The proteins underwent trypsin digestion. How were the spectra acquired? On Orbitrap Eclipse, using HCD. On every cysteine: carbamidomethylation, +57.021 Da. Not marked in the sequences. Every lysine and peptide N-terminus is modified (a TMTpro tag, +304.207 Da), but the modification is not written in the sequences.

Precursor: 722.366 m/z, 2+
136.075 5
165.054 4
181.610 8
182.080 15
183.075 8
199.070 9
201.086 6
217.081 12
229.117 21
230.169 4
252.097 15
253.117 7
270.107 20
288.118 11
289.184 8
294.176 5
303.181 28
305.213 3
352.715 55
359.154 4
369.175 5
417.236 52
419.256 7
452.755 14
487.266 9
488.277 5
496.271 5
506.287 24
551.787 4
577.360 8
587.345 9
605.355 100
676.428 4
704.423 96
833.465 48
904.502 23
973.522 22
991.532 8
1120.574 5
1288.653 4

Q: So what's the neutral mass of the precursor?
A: Using (m/z − 1.00728) × 2, the mass is 1442.717 Da.

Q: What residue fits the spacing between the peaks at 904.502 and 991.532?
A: Gap of 87.030 observed, consistent with residue mass 87.032 for serine (S).

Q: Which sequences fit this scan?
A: NSVVEASEAAY (confidence 99%)

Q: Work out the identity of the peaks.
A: 136.075 Imm-Y, 182.080 y1, 183.075 int(EA-18), 199.070 int(SE-18), 201.086 int(EA), 217.081 int(SE), 229.117 int(VE), 253.117 y2, 270.107 int(EAS-18), 288.118 int(EAS), 305.213 tag ion, 359.154 int(ASEA), 419.256 b1, 488.277 b2-18, 506.287 b2, 577.360 a3, 587.345 b3-18, 605.355 b3, 676.428 a4, 704.423 b4, 833.465 b5, 904.502 b6, 973.522 b7-18, 991.532 b7, 1120.574 b8

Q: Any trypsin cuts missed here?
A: No missed cleavages.

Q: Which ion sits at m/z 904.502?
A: Ion b6 is the peak at m/z 904.502: the first 6 residues (NSVVEA), charge 1+.

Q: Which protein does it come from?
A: 14-3-3 protein eta (YWHAH, Q04917), residues 144 to 154.